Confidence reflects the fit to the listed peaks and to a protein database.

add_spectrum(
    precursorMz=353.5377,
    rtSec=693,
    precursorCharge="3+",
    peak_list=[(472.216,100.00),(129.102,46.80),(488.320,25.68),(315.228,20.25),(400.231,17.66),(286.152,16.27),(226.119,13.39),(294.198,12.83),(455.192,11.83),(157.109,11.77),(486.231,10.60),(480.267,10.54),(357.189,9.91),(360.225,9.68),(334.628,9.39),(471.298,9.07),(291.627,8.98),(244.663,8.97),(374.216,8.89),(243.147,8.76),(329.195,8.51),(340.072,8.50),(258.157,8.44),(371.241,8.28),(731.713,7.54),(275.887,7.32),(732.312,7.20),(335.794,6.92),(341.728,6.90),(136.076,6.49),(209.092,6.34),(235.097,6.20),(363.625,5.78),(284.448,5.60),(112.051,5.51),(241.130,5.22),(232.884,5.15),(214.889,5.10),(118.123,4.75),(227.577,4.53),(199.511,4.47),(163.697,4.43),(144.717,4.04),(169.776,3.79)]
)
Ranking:
  READVKNKV | 0.99
Calculated mass: 1057.5880 Da
Mass error: +3.1 ppm
Matched intensity: 46%
Backbone bonds with an ion: 5 of 8
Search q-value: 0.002
Protein match: Cotranscriptional regulator ARB2A (ARB2A, Q8WUF8)
Location: 306-314
Organism: Homo sapiens
Observed mass: 1057.591 Da
Marked peaks:
  472.22 b4
  488.32 y4
  286.15 b2
  294.20 y5++
  455.19 b4-NH3
  357.19 b3
  360.23 y3
  471.30 y4-NH3
  244.66 y4++
  243.15 int(KN)
  329.20 a3
  258.16 a2
  371.24 int(KNK)

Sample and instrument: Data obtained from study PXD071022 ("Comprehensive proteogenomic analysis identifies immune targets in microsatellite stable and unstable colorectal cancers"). Derived from Homo sapiens. Experimental condition: material: primary tumor tissue (large intestine); clinical group: mucinous adenocarcinoma; extract: HLA class I peptides (W6/32 immunoprecipitation). Note that the peptides were measured with no protease digestion. Instrument = Orbitrap Ascend.